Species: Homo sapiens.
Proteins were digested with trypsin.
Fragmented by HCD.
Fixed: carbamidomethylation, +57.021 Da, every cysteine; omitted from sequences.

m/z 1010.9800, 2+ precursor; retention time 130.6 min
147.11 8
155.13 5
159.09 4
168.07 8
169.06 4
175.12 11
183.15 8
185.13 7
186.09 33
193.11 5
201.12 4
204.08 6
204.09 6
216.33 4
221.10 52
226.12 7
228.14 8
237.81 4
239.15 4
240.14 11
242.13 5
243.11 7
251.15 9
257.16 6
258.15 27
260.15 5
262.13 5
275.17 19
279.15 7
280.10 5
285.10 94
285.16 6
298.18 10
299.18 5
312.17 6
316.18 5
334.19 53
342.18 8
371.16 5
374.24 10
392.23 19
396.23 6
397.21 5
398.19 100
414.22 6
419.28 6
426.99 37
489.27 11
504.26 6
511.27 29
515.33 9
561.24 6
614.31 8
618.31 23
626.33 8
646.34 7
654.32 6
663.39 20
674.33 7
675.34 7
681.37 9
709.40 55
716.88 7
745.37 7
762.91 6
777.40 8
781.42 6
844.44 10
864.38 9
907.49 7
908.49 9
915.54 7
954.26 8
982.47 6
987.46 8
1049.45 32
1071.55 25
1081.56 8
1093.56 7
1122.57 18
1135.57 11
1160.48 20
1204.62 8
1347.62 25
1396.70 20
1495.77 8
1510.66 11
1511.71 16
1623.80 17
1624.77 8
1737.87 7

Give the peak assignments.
{"147.11": "y1", "275.17": "y2", "374.24": "y3", "489.27": "y4", "618.31": "y5", "864.38": "y7", "1049.45": "y9", "1347.62": "y12", "1510.66": "y13", "1623.80": "y14", "285.10": "b2", "398.19": "b3", "511.27": "b4", "674.33": "b5", "745.37": "b6", "844.44": "b7", "257.16": "y2-H2O", "258.15": "y2-NH3", "1160.48": "y10-NH3", "221.10": "b2-CH4SO", "334.19": "b3-CH4SO", "681.37": "b6-CH4SO", "908.49": "b8-CH4SO", "646.34": "a5", "285.16": "int VQG"}

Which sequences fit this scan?
M[+15.9949]HLLYAVQGQMDEDVQK
Match confidence: firm, 99%

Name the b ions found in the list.
b2, b3, b4, b5, b6 and b7.

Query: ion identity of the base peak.
The peak at m/z 398.19 belongs to b3, i.e. the first 3 residues (MHL), charge 1+.

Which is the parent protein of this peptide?
Ankycorbin (RAI14, Q9P0K7), residues 948 to 964.

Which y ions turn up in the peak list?
y1, y2, y3, y4, y5, y7, y9, y12, y13 and y14.